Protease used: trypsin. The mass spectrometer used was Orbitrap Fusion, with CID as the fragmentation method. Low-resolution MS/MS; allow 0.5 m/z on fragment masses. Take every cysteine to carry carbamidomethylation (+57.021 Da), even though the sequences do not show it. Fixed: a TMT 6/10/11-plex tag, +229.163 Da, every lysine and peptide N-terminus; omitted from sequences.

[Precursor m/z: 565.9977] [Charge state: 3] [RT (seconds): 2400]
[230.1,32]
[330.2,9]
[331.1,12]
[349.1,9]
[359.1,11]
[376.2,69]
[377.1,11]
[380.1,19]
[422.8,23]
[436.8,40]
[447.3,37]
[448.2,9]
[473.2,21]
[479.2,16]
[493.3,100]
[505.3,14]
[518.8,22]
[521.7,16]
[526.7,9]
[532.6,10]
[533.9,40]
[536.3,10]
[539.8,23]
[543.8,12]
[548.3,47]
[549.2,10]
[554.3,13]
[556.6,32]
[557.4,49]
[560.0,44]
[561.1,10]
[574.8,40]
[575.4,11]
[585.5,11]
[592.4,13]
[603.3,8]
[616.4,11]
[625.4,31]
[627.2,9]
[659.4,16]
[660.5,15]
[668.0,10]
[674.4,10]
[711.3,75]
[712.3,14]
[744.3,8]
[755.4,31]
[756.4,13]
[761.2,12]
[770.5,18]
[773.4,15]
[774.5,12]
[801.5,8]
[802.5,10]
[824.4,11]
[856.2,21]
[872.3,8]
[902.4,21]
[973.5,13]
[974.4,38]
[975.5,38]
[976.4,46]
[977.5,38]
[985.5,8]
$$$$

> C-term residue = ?
Lysine, i.e. K.

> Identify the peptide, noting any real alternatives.
#1 RDGSNIIYTAK: 0.99

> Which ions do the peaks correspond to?
b7++ = 493.3, y4+ = 711.3, y1+ = 376.2, y3+ = 548.3, precursor-H2O+++ = 560.0, b6++ = 436.8, b8++ = 574.8, y2+ = 447.3, b9++ = 625.4, a2+ = 473.2, b5++ = 380.1, y4+ isotope = 712.3, y1+ isotope = 377.1, y5+ = 824.4, y3+ isotope = 549.2, y2+ isotope = 448.2, b6+ = 872.3, b7+ = 985.5

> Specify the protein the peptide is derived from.
DnaJ homolog subfamily B member 4 (DNAJB4, Q9UDY4), residues 245 to 255.

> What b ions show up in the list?
b5, b6, b7, b8 and b9.

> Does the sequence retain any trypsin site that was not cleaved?
1 left uncut: after R1.